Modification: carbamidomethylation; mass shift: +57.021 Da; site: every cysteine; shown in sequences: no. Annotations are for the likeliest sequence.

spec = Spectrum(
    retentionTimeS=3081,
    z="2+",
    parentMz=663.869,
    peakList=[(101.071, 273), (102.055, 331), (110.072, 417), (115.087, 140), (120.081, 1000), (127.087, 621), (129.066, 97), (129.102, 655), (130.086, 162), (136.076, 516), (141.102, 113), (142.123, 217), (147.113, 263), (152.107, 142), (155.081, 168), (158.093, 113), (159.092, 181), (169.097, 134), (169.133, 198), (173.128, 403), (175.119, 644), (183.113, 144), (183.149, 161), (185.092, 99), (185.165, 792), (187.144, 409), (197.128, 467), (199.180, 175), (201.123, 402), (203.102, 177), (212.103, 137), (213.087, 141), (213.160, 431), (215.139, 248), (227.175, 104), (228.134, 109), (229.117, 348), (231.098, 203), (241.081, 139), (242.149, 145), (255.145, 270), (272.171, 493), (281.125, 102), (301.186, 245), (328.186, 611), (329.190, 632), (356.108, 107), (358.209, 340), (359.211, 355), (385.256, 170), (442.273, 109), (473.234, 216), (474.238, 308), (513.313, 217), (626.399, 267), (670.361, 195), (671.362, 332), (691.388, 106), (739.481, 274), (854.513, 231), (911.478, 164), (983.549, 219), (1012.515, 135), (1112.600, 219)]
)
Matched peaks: [(175.119, "y1 +R"), (272.171, "y2 +P"), (385.256, "y3 +I"), (513.313, "y4 +Q"), (626.399, "y5 +L"), (739.481, "y6 +L"), (854.513, "y7 +D"), (983.549, "y8 +E"), (1112.600, "y9 +E"), (215.139, "b2 +LT"), (158.093, "y1-17"), (255.145, "y2-17"), (197.128, "b2-18"), (187.144, "a2"), (101.071, "imm(Q)"), (102.055, "imm(E)")]
Match: LTEEDLLQIPR
Posterior probability: 50%
Lower-ranked matches: ITEEDLLQIPR (confidence 50%)
Mass alone cannot separate the I and L versions.
Precursor neutral mass: 1325.723 Da

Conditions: Cleaved with trypsin. Ions fragmented via HCD.